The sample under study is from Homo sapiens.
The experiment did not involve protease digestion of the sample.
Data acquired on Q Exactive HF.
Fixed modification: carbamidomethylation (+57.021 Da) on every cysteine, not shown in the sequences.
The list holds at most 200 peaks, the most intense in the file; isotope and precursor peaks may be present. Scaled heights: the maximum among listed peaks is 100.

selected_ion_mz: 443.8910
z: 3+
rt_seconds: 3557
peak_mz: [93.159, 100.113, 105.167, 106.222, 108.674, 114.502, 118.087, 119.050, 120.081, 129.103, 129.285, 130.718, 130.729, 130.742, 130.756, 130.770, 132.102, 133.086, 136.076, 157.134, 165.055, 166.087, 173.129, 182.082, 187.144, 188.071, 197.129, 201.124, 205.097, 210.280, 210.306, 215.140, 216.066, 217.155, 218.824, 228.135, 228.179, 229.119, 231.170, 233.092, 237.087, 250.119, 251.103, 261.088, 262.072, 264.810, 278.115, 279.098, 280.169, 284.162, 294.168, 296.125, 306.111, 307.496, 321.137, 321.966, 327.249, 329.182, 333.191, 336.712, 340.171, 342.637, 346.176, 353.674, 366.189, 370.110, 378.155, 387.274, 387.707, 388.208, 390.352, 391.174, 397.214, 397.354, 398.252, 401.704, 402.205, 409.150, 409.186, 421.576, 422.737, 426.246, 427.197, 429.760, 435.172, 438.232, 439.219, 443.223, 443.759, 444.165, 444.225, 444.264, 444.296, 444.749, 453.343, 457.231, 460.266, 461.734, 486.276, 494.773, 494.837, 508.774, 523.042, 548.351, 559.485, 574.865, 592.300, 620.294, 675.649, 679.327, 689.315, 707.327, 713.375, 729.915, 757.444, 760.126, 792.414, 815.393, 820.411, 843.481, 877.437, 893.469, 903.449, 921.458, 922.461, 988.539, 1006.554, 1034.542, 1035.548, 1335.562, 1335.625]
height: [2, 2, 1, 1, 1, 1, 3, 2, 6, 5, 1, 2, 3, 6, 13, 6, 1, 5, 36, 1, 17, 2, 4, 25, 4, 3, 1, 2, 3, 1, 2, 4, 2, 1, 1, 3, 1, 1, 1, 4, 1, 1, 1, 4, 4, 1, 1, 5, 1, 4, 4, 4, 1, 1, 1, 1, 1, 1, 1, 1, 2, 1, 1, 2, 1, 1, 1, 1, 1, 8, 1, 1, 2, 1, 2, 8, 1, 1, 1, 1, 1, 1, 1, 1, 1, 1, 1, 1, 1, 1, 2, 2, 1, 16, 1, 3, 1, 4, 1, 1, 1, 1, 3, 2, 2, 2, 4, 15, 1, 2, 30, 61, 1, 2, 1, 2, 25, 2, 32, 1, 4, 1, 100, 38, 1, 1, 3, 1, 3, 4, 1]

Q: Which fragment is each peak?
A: y1 +Y (182.082); y2 +N (296.125); b2 +RH (294.168); b3 +Y (457.231); b3^2+ (229.119); b4 +Y (620.294); b5 +S (707.327); b6 +I (820.411); b7 +T (921.458); b8 +I (1034.542); y2-H2O (278.115); y2-NH3 (279.098); b3-H2O (439.219); b5-H2O (689.315); b6-H2O^2+ (401.704); b7-H2O (903.449); b8-H2O^2+ (508.774); a4 (592.300); a5 (679.327); a6 (792.414); a7 (893.469); a8 (1006.554); int(SI-CO) (173.129); int(IT-CO) (187.144); int(IT-H2O) (197.129); int(SI) (201.124); int(IT) (215.140); int(IN) (228.135); int(YS-H2O) (233.092); int(YS) (251.103); int(TIN) (329.182); imm Y (136.076); b6-H2O^2+ isotope (402.205); b7 isotope (922.461)

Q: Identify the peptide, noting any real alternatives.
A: RHYYSITINY - 99%

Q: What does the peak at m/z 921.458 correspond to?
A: The ion b7 accounts for m/z 921.458: the first 7 residues (RHYYSIT), charge 1+.

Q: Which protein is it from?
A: 26S proteasome non-ATPase regulatory subunit 14 (PSMD14, O00487), residues 198 to 207.

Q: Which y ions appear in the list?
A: y1 and y2.